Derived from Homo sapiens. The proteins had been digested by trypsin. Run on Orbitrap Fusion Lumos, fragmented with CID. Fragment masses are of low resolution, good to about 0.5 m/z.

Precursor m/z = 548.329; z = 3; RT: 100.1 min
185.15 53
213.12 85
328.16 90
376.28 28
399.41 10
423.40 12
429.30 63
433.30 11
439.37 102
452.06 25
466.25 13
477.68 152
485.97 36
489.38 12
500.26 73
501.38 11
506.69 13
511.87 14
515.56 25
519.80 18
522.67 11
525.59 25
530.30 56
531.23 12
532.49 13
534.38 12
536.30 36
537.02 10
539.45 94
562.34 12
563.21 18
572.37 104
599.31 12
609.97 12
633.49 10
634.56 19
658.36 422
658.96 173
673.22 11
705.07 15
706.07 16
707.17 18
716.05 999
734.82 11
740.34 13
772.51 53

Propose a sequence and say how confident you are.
{"VLDPFTIK(+229.16)PLDR": "99%"}

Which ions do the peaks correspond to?
- y4, 500.26
- y5^2+ +K(+229.16), 429.30
- y6^2+ +I, 485.97
- y7^2+ +T, 536.30
- y9^2+ +PF, 658.36
- y9^3+, 439.37
- y10^2+ +D, 716.05
- y11^2+ +L, 772.51
- y11^3+, 515.56
- b2 +VL, 213.12
- b3 +D, 328.16
- a2, 185.15
- y10^3+ or y6-17^2+, 477.68
- b5 or b8^2+, 572.37
- y4 M+1, 501.38

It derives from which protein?
Transketolase (TKT, P29401), residues 531 to 542.

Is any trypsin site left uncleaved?
There are none.

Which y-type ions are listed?
y4, y5, y6, y7, y9, y10 and y11.